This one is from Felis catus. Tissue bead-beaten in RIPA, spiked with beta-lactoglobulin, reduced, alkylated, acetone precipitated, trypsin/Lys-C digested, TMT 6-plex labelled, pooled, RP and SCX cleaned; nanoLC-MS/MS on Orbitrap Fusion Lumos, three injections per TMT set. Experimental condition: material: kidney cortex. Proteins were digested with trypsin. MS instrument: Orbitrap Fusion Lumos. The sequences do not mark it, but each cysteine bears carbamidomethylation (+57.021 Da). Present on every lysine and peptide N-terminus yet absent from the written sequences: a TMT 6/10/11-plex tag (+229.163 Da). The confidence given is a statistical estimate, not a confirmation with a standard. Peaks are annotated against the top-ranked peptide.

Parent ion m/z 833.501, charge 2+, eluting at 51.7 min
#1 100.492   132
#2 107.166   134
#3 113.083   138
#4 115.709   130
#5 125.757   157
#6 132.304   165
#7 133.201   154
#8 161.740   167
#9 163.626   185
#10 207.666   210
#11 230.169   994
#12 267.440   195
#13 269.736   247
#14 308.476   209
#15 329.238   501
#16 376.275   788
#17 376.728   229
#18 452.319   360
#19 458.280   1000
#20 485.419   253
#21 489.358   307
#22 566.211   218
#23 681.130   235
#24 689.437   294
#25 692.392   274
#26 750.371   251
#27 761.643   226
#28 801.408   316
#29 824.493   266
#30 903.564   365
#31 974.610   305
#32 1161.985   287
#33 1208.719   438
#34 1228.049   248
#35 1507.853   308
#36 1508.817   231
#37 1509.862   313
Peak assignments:
458.280 b2
230.169 whole tag
376.275 y1
329.238 b1
1208.719 y9
903.564 y6
489.358 y2
974.610 y7
689.437 y4
692.392 b4
824.493 parent-H2O++
Candidates, best first:
1. VEPHATIAEIK (confidence 99%)
Modified residues: only the fixed ones; Elemental formula: C70[13C]8H130N16[15N]2O21; Cleavages seen: 7 of 10; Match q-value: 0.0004; Stretches of unproven order: P3-H4, T6-I7, A8-E9